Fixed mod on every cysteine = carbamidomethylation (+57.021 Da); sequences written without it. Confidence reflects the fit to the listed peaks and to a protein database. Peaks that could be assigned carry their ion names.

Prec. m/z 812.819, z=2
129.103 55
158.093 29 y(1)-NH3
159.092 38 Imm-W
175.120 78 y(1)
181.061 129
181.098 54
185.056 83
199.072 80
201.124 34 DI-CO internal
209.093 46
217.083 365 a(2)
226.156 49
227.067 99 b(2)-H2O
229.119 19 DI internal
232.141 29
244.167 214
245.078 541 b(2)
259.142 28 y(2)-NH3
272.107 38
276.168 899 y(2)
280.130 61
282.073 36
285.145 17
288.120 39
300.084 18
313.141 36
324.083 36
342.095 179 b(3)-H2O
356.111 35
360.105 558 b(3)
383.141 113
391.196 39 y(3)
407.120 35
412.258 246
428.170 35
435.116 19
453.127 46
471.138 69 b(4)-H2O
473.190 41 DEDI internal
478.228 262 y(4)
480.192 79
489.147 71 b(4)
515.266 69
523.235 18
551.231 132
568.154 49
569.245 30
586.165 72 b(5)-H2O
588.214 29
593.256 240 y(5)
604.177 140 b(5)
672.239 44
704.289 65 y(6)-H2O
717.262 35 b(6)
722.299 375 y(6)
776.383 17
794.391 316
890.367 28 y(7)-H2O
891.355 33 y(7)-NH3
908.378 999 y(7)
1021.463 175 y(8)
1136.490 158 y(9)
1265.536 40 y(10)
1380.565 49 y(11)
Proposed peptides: {"DEDEDIWEDSDTR": 0.99}
Modifications: none
Formula: C65H93N17O32
Calculated mass: 1623.6173 Da
Explained intensity: 71%
Bond coverage: 11 of 12
Protein's organism: Homo sapiens
Stretches of unproven order: D1-E2

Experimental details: The sample was prepared from Homo sapiens. Fragmentation = HCD.